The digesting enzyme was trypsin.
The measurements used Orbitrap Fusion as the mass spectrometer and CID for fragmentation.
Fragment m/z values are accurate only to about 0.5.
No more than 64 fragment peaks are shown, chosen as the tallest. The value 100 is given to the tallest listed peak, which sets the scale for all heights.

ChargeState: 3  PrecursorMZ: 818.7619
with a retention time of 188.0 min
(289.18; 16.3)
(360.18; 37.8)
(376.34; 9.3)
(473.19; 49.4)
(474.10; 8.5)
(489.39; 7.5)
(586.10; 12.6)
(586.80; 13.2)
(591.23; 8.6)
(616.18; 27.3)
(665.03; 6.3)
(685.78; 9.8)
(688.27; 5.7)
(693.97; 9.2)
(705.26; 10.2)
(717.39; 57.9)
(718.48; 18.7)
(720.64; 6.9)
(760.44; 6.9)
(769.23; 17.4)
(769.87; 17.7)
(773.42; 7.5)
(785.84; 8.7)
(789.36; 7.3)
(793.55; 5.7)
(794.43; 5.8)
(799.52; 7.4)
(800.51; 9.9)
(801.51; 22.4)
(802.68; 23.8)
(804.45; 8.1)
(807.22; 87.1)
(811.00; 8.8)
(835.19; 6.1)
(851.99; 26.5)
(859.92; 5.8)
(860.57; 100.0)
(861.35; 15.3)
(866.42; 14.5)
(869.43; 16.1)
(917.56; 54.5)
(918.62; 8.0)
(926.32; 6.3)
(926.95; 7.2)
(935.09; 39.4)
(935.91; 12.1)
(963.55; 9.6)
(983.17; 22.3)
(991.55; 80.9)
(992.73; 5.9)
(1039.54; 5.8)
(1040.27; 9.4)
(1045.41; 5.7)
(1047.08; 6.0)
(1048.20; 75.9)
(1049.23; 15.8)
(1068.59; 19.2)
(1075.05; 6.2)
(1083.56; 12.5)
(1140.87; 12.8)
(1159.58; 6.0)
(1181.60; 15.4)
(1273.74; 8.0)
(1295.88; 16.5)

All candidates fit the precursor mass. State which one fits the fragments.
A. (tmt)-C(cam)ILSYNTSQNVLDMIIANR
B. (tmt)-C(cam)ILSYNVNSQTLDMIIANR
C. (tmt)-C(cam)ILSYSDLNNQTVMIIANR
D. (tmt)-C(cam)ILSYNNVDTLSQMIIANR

Choice C, (tmt)-C(cam)ILSYSDLNNQTVMIIANR. Matched ions (b and y): 8 for A, 9 for B, 16 for C and 9 for D.

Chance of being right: 0.99
Peak annotations: 860.57 is b13-H2O++, 991.55 is b15++, 1048.20 is b16++, 717.39 is y6, 917.56 is y8, 473.19 is y4, 935.09 is b14++, 360.18 is y3, 1068.59 is b7, 718.48 is y6 13C, 769.87 is b11++, 289.18 is y2, 869.43 is b13++, 1181.60 is b8, 866.42 is b5, 1140.87 is b18++, 1083.56 is b17++, 705.26 is b10++, 693.97 is y12++, 811.00 is b12-H2O++, 474.10 is y4 13C, 918.62 is y8 13C, 1273.74 is y11, 799.52 is y7-NH3, 760.44 is b11-H2O++, 1159.58 is y10